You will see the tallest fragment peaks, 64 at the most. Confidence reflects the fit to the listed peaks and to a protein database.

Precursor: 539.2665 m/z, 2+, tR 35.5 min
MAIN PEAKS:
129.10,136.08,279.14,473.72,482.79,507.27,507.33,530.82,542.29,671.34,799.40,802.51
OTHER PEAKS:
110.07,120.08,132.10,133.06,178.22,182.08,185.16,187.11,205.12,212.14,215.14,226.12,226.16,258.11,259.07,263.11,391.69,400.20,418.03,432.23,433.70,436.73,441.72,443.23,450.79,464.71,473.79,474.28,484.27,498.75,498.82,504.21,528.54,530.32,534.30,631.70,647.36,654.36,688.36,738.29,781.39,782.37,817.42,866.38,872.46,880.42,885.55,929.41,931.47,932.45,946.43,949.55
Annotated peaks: 132.10 [y1], 215.14 [y2-CH4SO], 279.14 [y2], 391.69 [b7-NH3 2+], 400.20 [b7 2+], 443.23 [b4], 464.71 [b8-H2O 2+], 473.72 [b8 2+], 504.21 [int VEQM[+15.9949]], 507.27 [parent-CH4SO 2+], 542.29 [b5], 671.34 [b6], 781.39 [b7-H2O], 782.37 [b7-NH3], 799.40 [b7], 929.41 [b8-NH3], 946.43 [b8]
Best match: KANEVEQM[+15.9949]I
Assignment confidence: 0.99
Other candidates: none in contention
Mods: oxidation on M8
Calculated mass: 1076.5172 Da
Precursor error: +1.1 ppm
Matched intensity: 30%
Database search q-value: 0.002
Organism: Homo sapiens
Neutral mass: 1076.518 Da
Order not shown by the fragments: K1-E4

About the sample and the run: Biological source: Homo sapiens. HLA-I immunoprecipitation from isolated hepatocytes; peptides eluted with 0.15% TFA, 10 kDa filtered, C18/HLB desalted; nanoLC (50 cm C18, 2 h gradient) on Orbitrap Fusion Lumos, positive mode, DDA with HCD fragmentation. Protease treatment was omitted before the peptides were measured. Data were collected with HCD fragmentation on Orbitrap Fusion Lumos.